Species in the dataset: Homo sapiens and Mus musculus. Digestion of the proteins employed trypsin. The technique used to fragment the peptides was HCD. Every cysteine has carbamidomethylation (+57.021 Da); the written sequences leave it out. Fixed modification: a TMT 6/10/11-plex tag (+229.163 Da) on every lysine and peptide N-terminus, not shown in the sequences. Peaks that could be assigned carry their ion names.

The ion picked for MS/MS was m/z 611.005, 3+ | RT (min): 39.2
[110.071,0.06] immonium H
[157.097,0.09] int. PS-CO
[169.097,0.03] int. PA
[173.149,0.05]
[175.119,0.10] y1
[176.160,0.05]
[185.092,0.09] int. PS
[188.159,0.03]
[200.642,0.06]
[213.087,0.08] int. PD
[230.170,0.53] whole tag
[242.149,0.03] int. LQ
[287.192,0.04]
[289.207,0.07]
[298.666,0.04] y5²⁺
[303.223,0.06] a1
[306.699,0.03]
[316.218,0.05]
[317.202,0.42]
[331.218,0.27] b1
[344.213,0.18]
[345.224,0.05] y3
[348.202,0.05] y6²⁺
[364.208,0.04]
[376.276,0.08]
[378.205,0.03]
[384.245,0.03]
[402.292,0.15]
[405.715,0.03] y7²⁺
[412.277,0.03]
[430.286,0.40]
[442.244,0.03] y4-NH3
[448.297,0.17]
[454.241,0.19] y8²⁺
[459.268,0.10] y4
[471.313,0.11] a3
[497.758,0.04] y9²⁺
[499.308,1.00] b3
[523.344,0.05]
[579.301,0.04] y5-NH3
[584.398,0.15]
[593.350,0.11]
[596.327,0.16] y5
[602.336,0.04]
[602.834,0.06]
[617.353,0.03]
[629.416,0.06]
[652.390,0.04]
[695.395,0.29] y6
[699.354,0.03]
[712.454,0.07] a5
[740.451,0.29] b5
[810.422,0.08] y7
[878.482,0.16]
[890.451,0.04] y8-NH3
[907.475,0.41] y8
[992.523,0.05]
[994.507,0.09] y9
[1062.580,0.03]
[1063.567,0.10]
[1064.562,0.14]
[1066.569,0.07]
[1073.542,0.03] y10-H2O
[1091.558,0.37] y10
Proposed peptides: {"TPALQPSPDVHNGLR": "99%"}
Chemical formula: C77[13C]4H132N23[15N]O24
Theoretical neutral mass: 1829.9951 Da
Share of listed intensity explained: 62%
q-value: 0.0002
From protein: Zinc finger CCCH domain-containing protein 11A (Zc3h11a, Q6NZF1)
Residues: 179-193
Species: Mus musculus
Precursor neutral mass: 1829.993 Da
Order not shown by the fragments: P2-A3, L4-Q5, G13-L14